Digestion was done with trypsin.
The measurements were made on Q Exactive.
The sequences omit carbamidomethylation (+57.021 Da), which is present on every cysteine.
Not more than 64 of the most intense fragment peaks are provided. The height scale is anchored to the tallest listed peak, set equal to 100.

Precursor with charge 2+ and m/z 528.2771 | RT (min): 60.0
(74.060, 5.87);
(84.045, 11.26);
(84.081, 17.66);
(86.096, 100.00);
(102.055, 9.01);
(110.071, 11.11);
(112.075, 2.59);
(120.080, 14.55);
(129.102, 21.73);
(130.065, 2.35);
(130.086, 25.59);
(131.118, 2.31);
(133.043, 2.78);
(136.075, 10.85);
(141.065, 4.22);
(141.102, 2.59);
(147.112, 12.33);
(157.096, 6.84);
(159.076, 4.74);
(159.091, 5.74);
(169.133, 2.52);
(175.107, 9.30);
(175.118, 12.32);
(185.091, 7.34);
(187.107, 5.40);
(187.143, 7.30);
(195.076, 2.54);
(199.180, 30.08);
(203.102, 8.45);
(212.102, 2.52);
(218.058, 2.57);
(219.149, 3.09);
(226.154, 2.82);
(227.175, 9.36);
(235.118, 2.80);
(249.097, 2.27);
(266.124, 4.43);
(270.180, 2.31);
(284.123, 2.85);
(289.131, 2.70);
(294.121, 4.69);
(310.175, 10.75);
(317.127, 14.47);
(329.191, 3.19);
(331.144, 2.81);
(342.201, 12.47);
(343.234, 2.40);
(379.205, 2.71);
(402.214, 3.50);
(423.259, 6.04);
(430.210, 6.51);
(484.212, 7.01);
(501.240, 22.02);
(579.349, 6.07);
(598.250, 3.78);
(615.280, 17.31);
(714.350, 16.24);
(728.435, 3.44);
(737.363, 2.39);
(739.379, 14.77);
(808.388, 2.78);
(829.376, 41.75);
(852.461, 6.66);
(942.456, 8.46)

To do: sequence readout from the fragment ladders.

The precursor at m/z 528.2771 with charge 2+ has a neutral mass of 1054.540 Da.

y ladder (C-terminus first), start = water + proton (19.018):
y1 175.118: +156.100 = R
y ion 501.240: +326.122 = a gap consistent with Y + Y
y ion 615.280: +114.040 = N
y ion 714.350: +99.070 = V
y ion 829.376: +115.026 = D
y ion 942.456: +113.080 = L/I
Mass difference, last y ion to MH+: 113.09 = L/I

We read the b series from the N-terminus, starting from a proton (1.007):
b2 227.175: +226.168 = a gap consistent with L/I + L/I
b3 342.201: +115.026 = D

So far the sequence reads LLDVN{326.122}R, with masses in place of the unread parts. Each L may be isoleucine.

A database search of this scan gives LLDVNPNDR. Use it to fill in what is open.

The gap of 326.122 is PND, calculated 326.123.
Total: 1054.541 Da calculated, 1054.540 Da from the precursor.

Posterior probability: 99%
Assigned peaks:
m/z 86.096: imm L/I
m/z 829.376: y7
m/z 199.180: a2
m/z 501.240: y4
m/z 615.280: y5
m/z 714.350: y6
m/z 342.201: b3
m/z 175.118: y1
m/z 227.175: b2
m/z 942.456: y8
m/z 484.212: y4-NH3
m/z 423.259: b4-H2O
m/z 598.250: y5-NH3
m/z 212.102: internal NP